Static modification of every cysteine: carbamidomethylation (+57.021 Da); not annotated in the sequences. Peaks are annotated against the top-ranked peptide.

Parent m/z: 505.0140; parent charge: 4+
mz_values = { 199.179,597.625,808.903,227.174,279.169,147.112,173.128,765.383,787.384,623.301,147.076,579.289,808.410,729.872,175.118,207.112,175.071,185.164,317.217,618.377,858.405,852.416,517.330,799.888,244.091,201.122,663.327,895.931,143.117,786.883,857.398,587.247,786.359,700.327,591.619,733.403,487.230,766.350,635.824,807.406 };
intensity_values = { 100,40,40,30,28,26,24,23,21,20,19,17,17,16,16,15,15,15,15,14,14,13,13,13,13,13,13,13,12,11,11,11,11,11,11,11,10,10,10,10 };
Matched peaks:
147.112  y1
317.217  y3
517.330  y5
618.377  y6
635.824  y12^2
729.872  y14^2
765.383  y15^2
808.903  y16^2
852.416  y17^2
895.931  y18^2
227.174  b2
799.888  y16-H2O^2
199.179  a2
147.076  internal SS-CO
173.128  internal IS-CO
175.071  internal SS
201.122  internal IS
Peptide: LISSSASTTLSVVDTSIGIK with a calcium ion in place of two protons (+37.947 Da); the site is not settled
Probability: 90%
Precursor neutral mass: 2016.027 Da

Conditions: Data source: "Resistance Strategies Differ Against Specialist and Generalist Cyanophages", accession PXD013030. Sample details: organism: Synechococcus; treatment: cyanophage infection. The peptides come from proteins digested with trypsin. Recorded with HCD fragmentation (instrument: Q Exactive).